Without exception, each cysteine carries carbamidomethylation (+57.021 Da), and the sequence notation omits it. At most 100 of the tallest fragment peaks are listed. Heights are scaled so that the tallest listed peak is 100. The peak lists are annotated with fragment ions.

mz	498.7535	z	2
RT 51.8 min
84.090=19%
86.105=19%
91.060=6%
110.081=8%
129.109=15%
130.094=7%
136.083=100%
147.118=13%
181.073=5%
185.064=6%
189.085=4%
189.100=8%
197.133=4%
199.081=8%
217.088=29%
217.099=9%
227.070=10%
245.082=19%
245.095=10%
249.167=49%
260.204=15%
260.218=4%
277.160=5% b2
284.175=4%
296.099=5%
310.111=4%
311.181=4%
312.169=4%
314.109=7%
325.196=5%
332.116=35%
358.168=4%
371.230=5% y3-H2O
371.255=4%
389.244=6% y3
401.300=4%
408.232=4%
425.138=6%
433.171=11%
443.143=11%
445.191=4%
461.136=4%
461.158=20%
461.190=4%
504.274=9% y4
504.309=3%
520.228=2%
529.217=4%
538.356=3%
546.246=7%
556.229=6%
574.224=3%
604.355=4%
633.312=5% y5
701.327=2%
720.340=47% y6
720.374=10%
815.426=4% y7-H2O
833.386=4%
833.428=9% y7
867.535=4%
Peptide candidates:
1. YLSEDEIK 0.90
Modifications: none
Matched intensity: 14%
Backbone bonds with an ion: 5 of 7
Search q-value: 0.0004
Protein: Adenylosuccinate lyase (purB, P56468)
Position in protein: 412-419
Order not shown by the fragments: E6-K8

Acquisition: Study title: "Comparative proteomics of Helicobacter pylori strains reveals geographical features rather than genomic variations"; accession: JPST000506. Sample details: organism: Helicobacter pylori. Proteins were cut into peptides with trypsin.